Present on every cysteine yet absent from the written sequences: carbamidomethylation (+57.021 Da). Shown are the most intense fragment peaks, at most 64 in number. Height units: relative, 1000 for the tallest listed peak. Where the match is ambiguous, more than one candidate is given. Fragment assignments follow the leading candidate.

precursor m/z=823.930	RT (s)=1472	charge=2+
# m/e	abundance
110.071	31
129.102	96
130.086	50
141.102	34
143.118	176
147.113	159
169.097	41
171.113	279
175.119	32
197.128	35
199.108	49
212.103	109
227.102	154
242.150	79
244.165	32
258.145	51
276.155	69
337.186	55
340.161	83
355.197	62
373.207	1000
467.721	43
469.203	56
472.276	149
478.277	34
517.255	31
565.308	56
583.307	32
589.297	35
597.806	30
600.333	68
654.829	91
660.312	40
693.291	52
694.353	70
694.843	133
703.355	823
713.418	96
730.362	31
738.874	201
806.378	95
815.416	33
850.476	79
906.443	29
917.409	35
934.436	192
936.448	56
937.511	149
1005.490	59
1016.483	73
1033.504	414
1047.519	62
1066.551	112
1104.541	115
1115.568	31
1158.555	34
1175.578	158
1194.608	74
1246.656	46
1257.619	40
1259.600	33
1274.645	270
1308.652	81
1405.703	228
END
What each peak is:
110.07	imm. H
129.10	y1-H2O
130.09	y1-NH3
141.10	int(AP-CO)
143.12	a2
147.11	y1
169.10	int(AP)
171.11	b2
197.13	int(VP)
199.11	int(PE-CO)
212.10	int(PN)
227.10	int(PE)
242.15	b3
258.15	y2-H2O
276.16	y2
340.16	int(PNQ)
355.20	y3-H2O
373.21	y3
467.72	b9^2
469.20	int(PNQE)
472.28	y4
478.28	int(HLQV)
583.31	y5-NH3
589.30	y10-NH3^2
597.81	y10^2
600.33	y5
654.83	y11^2
693.29	int(PNQESH)
694.35	y12-H2O^2
694.84	y12-NH3^2
703.36	y12^2
713.42	y6
730.36	y13-NH3^2
738.87	y13^2
815.42	precursor-NH3^2
850.48	y7
906.44	a9
917.41	b9-NH3
934.44	b9
937.51	y8
1047.52	b10
1066.55	y9
1158.56	b11-NH3
1175.58	b11
1194.61	y10
1246.66	a12
1257.62	b12-NH3
1274.65	b12
1308.65	y11
1405.70	y12
Rank 1: GLAPNQESHLQVPEK
Reliability: almost certain, 99%
Could also be: none close
Modifications: none | Formula: C71H115N21O24 | Theoretical neutral mass: 1645.8424 Da | Intensity explained: 85% | Bond coverage: 13 of 14 | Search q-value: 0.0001 | Taxon: Homo sapiens | Stretches of unproven order: G1-L2

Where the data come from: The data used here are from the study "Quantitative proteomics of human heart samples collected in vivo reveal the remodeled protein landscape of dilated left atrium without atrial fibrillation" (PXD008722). Sample source (organism): Homo sapiens. Experimental condition: material: right atrium biopsy; clinical group: mitral valve regurgitation; fraction: 10. Protease used: trypsin. Mass spectrometer: Q Exactive. Fragmentation method: HCD.